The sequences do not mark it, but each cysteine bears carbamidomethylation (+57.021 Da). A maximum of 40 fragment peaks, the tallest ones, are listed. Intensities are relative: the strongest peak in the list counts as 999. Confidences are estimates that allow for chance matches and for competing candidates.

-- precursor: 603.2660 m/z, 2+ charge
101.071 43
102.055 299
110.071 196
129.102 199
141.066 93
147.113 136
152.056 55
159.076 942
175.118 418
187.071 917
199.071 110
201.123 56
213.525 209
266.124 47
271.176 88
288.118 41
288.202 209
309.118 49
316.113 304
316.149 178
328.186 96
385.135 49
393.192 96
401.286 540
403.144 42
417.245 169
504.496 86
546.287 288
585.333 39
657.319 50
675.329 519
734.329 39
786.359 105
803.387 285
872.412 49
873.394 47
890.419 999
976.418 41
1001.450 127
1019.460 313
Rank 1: DAESQEEELR, probability 0.99
Modifications: none
Error: -2.8 ppm
Explained intensity: 75%
Bond coverage: 8 of 9
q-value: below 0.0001
Order taken from the database: D1-A2
Peaks accounted for: 101.071 immonium Q | 102.055 immonium E | 159.076 a2 | 175.118 y1 | 187.071 b2 | 271.176 y2-NH3 | 288.118 a3 | 288.202 y2 | 316.113 b3 | 385.135 b4-H2O | 393.192 y6-H2O++ | 403.144 b4 | 417.245 y3 | 546.287 y4 | 657.319 y5-H2O | 675.329 y5 | 786.359 y6-NH3 | 803.387 y6 | 872.412 y7-H2O | 873.394 y7-NH3 | 890.419 y7 | 1001.450 y8-H2O | 1019.460 y8

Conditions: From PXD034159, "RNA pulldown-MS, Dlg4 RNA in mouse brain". Sample species: Mus musculus. Recorded for this sample: material: brain lysate; extract: RNA pulldown eluate (biotin elution). Enzymatic digestion was performed using trypsin. MS/MS acquired on Q Exactive HF.